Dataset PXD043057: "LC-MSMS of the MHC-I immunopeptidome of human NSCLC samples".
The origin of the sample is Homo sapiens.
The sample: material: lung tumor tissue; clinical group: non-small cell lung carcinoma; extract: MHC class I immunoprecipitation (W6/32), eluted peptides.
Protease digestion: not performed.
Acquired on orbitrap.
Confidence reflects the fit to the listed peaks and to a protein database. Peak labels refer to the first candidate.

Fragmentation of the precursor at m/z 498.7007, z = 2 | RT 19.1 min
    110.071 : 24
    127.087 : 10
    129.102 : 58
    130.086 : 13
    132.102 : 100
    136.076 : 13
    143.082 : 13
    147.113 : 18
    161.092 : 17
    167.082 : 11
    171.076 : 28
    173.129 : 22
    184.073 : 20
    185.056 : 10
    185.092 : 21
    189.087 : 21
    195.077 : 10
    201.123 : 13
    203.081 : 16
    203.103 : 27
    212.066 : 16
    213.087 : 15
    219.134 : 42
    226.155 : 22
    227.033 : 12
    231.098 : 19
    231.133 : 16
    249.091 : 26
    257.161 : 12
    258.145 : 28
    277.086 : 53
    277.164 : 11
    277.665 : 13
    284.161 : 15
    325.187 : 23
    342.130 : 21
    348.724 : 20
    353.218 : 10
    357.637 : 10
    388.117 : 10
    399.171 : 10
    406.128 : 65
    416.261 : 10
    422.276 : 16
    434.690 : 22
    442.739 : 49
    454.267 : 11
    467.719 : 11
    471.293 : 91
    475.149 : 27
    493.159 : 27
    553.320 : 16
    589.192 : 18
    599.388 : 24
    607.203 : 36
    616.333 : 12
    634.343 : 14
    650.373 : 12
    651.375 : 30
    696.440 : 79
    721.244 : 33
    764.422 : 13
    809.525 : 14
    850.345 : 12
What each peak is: 132.10 = y1; 219.13 = y2; 277.09 = b2; 406.13 = b3; 493.16 = b4; 607.20 = b5; 721.24 = b6; 201.12 = y2-H2O; 258.15 = y3-H2O; 213.09 = b2-CH4SO; 342.13 = b3-CH4SO; 388.12 = b3-H2O; 475.15 = b4-H2O; 589.19 = b5-H2O; 249.09 = a2
Rank 1: M(+15.99)EESNNGSL (near certain, 99%)
Modifications: oxidation on M1
Formula: C37H61N11O19S
Theoretical neutral mass: 995.3866 Da
Precursor error: +0.3 ppm
Matched intensity: 34%
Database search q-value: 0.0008
Source protein: Signal transducer and activator of transcription 3 (STAT3, P40763)
Position in protein: 396-404
Organism: Homo sapiens
Precursor neutral mass: 995.387 Da
Residues the ladder does not order: M1-E2
Probable co-eluting peptide: TENPHGARL (2+, m/z 497.76): 231.10 = b2; 416.26 = y4; 553.32 = y5; 650.37 = y6; 764.42 = y7